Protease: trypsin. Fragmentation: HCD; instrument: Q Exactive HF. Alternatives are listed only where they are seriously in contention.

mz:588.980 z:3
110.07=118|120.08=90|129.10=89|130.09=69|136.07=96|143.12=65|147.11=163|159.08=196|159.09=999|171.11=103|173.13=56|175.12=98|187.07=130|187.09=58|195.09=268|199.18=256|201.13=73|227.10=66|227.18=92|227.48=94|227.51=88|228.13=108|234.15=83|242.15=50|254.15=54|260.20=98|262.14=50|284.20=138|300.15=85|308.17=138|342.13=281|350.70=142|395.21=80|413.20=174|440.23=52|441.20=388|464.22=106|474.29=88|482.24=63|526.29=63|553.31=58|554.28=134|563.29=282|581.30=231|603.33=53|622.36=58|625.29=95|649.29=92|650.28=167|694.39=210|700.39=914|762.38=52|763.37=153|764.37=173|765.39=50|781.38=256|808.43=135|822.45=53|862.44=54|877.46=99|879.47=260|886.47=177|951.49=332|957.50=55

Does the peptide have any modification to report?
No modifications to list.

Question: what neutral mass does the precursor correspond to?
It is 1763.918 Da, since (m/z − 1.00728) × 3 gives that value.

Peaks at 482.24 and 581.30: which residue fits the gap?
Observed 99.06, residue mass 99.07, matched to valine (V).

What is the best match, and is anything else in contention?
GHISSVLNAWPEDVIK
P(correct): 99%

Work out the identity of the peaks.
147.11 y1
260.20 y2
474.29 y4
603.33 y5
700.39 y6
350.70 y6++
886.47 y7
957.50 y8
195.09 b2
308.17 b3
482.24 b5
581.30 b6
694.39 b7
808.43 b8
879.47 b9
440.23 b9++
129.10 y1-H2O
130.09 y1-NH3
464.22 b5-H2O
563.29 b6-H2O
862.44 b9-NH3
553.31 a6
173.13 int IS-CO
201.13 int IS
227.10 int PE
228.13 int LN
342.13 int PED
441.20 int PEDV
554.28 int PEDVI
110.07 immonium H
159.09 immonium W